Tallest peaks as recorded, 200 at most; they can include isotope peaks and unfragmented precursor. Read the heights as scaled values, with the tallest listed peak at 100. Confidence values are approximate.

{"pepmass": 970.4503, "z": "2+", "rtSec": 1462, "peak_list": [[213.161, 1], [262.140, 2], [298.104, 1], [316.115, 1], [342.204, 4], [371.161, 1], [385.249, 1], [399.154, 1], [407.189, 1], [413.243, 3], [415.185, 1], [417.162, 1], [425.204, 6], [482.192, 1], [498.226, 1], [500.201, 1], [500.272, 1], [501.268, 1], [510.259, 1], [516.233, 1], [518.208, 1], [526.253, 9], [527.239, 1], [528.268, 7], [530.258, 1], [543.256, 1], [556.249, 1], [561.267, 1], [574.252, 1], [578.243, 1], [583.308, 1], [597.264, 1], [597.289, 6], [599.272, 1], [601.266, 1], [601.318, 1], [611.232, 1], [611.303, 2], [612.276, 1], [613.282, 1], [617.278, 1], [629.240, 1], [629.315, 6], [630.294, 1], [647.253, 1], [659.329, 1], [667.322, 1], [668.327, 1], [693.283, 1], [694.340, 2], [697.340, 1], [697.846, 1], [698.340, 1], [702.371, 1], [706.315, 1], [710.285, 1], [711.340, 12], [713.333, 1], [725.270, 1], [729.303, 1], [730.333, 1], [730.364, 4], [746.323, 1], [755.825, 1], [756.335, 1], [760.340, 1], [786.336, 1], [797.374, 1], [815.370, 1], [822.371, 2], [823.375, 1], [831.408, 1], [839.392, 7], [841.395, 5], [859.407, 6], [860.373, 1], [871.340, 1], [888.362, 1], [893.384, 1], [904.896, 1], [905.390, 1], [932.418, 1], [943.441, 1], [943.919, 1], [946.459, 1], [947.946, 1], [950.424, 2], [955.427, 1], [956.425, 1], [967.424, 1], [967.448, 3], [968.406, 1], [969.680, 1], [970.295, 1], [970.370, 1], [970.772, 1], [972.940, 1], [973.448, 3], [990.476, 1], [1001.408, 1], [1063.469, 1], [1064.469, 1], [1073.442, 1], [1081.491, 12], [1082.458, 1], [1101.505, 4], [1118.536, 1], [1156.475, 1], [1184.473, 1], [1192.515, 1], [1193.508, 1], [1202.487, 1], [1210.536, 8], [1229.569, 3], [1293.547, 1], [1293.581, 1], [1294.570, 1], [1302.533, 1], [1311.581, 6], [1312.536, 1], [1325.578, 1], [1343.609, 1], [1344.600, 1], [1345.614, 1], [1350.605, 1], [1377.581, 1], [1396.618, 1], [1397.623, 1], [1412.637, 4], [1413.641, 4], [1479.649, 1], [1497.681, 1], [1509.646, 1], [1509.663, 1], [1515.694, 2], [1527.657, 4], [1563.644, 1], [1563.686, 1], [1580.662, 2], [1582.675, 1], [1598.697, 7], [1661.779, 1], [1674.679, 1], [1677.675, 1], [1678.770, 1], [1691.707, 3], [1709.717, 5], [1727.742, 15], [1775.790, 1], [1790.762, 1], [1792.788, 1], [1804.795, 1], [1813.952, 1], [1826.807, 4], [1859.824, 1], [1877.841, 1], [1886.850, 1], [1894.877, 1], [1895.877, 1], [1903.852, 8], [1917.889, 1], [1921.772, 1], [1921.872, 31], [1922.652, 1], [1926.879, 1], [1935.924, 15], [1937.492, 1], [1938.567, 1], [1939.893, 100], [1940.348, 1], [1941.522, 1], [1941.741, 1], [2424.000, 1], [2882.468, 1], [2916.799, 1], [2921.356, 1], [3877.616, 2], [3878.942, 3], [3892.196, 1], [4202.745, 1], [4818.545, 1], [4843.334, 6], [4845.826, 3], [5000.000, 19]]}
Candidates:
* IVEADTTENQQNATYDK | 0.99
Calculated monoisotopic mass: 1938.8807 Da | Share of listed intensity explained: 62% | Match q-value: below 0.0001 | Precursor neutral mass: 1938.886 Da
Identified fragments:
y2 262.140
y3 425.204
y4 526.253
y5 597.289
y7 839.392
y8 967.448
y9 1081.491
y10 1210.536
y11 1311.581
y12 1412.637
y13 1527.657
y14 1598.697
y15 1727.742
y16 1826.807
b2 213.161
b3 342.204
b4 413.243
b5 528.268
b6 629.315
b7 730.364
b8 859.407
b9 973.448
b10 1101.505
b11 1229.569
b12 1343.609
b14 1515.694
b15 1678.770
y3-H2O 407.189
y7-NH3 822.371
y8-NH3 950.424
y10-H2O 1192.515
y10-NH3++ 597.264
y11-H2O 1293.581
y13-H2O 1509.646
y13-NH3++ 755.825
y15-H2O 1709.717
y16-H2O++ 904.896
y16-NH3++ 905.390
b5-H2O 510.259
b6-H2O 611.303
b8-H2O 841.395
b13-NH3 1397.623
b14-H2O 1497.681
b16-H2O 1775.790
a4 385.249
a5 500.272
a6 601.318
a7 702.371
a8 831.408
precursor 1939.893
int. EAD-H2O 298.104
int. EAD 316.115
int. VEAD 415.185
int. EADT 417.162
y7-NH3 13C 823.375
y10-H2O 13C 1193.508
y12 13C 1413.641

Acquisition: This one is from Adineta vaga. Experimental condition: material: whole animal soluble protein extract. Proteins were digested with trypsin. Instrument for these spectra: timsTOF Pro.